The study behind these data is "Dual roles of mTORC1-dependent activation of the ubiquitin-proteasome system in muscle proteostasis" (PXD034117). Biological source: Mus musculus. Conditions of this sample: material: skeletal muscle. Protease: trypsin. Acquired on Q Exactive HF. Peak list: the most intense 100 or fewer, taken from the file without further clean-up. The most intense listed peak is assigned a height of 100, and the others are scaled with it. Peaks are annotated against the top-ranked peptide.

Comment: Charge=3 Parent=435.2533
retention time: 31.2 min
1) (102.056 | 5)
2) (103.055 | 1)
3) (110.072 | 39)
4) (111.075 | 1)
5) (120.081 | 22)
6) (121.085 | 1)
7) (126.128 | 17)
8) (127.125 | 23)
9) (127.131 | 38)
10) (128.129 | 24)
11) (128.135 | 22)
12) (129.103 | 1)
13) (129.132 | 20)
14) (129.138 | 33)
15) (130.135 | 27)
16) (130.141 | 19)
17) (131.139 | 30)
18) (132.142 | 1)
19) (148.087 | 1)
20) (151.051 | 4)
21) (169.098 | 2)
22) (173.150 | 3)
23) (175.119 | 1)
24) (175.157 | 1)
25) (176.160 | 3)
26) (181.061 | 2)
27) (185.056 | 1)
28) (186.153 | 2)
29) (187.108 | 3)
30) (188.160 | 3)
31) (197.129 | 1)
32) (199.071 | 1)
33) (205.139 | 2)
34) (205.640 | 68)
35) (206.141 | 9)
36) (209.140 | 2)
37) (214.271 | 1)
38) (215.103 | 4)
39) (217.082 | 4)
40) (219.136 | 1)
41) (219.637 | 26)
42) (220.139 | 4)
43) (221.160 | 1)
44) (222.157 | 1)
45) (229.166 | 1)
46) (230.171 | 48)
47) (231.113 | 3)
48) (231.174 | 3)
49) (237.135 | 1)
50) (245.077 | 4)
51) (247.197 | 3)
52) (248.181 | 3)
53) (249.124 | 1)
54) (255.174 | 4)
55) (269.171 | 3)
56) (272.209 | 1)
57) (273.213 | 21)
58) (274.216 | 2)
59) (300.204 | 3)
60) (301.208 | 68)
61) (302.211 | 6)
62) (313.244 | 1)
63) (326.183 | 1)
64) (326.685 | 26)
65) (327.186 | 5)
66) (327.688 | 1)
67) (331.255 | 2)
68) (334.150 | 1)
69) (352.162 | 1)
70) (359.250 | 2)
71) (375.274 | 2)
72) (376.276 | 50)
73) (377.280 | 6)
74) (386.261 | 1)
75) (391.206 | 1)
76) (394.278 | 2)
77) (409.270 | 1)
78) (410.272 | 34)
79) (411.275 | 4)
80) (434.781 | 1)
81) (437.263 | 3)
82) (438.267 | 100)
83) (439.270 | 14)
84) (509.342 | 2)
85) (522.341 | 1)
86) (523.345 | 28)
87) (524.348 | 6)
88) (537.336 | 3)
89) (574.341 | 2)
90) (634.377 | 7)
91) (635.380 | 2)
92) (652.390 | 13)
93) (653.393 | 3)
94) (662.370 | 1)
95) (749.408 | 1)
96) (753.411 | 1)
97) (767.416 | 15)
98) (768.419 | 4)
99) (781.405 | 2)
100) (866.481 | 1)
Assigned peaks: 102.056 [immonium E] | 110.072 [immonium H] | 111.075 [immonium H iso1] | 120.081 [immonium F] | 121.085 [immonium F iso1] | 126.128 [reporter ion] | 127.125 [reporter ion] | 127.131 [reporter ion] | 128.129 [reporter ion] | 128.135 [reporter ion] | 129.132 [reporter ion] | 129.138 [reporter ion] | 130.135 [reporter ion] | 130.141 [reporter ion] | 131.139 [reporter ion] | 132.142 [reporter ion iso1] | 187.108 [int. VD-CO] | 209.140 [int. HV-CO] | 215.103 [int. VD] | 217.082 [int. DE-CO] | 219.637 [b2^2+] | 220.139 [b2^2+ iso1] | 230.171 [whole tag] | 231.174 [whole tag iso1] | 237.135 [int. HV] | 245.077 [int. DE] | 269.171 [b3^2+] | 273.213 [a1] | 274.216 [a1 iso1] | 301.208 [b1] | 302.211 [b1 iso1] | 326.685 [b4^2+] | 327.186 [b4^2+ iso1] | 327.688 [b4^2+ iso2] | 352.162 [int. HVD] | 359.250 [y1-NH3] | 376.276 [y1] | 377.280 [y1 iso1] | 391.206 [b5^2+] | 410.272 [a2] | 411.275 [a2 iso1] | 438.267 [b2] | 439.270 [b2 iso1] | 509.342 [a3] | 523.345 [y2] | 524.348 [y2 iso1] | 537.336 [b3] | 634.377 [y3-H2O] | 635.380 [y3-H2O iso1] | 652.390 [y3] | 653.393 [y3 iso1] | 749.408 [y4-H2O] | 753.411 [a5] | 767.416 [y4] | 768.419 [y4 iso1] | 781.405 [b5] | 866.481 [y5]
Suggested sequence: [TMT6plex]-AHVDEFK[TMT6plex] (near certain)
Formula: C54[13C]8H96N12[15N]2O16; Calculated monoisotopic mass: 1302.7338 Da; Mass error: +3.3 ppm; Cleavages seen: 6 of 6; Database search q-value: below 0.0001; Observed mass: 1302.738 Da; Residues whose order the peaks leave open: none